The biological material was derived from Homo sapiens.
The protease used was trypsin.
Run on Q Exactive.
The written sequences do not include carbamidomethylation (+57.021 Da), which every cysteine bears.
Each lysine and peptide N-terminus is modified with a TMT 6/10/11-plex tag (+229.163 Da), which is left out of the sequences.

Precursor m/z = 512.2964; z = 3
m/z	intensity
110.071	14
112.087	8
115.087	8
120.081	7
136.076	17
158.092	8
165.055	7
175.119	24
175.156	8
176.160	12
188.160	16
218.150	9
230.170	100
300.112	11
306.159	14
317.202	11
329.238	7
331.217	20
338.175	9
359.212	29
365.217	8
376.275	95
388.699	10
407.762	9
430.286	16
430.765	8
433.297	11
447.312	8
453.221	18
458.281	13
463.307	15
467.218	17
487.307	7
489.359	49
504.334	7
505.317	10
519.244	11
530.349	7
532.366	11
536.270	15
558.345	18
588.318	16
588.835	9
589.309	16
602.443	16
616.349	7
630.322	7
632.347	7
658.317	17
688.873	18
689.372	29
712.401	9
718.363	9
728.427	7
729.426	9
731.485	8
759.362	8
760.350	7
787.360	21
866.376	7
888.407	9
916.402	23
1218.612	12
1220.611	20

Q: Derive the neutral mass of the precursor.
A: 1533.867 Da = 3 × (m/z − 1.00728).

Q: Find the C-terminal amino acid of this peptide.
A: That is lysine (K).

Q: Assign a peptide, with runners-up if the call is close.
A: ECREEILK
How sure: 0.85

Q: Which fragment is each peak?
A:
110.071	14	n/a
112.087	8	imm(R-17)
115.087	8	n/a
120.081	7	n/a
136.076	17	n/a
158.092	8	n/a
165.055	7	n/a
175.119	24	n/a
175.156	8	n/a
176.160	12	n/a
188.160	16	n/a
218.150	9	n/a
230.170	100	tag ion
300.112	11	n/a
306.159	14	n/a
317.202	11	n/a
329.238	7	n/a
331.217	20	a1
338.175	9	b3(2+)
359.212	29	b1
365.217	8	n/a
376.275	95	y1
388.699	10	n/a
407.762	9	n/a
430.286	16	n/a
430.765	8	y5(2+)
433.297	11	n/a
447.312	8	n/a
453.221	18	n/a
458.281	13	n/a
463.307	15	n/a
467.218	17	b5(2+)
487.307	7	n/a
489.359	49	y2
504.334	7	n/a
505.317	10	n/a
519.244	11	b2
530.349	7	n/a
532.366	11	n/a
536.270	15	n/a
558.345	18	n/a
588.318	16	n/a
588.835	9	y7(2+)
589.309	16	n/a
602.443	16	y3
616.349	7	n/a
630.322	7	n/a
632.347	7	n/a
658.317	17	b3-17
688.873	18	n/a
689.372	29	n/a
712.401	9	n/a
718.363	9	n/a
728.427	7	n/a
729.426	9	n/a
731.485	8	y4
759.362	8	n/a
760.350	7	n/a
787.360	21	b4-17
866.376	7	n/a
888.407	9	n/a
916.402	23	b5-17
1218.612	12	n/a
1220.611	20	n/a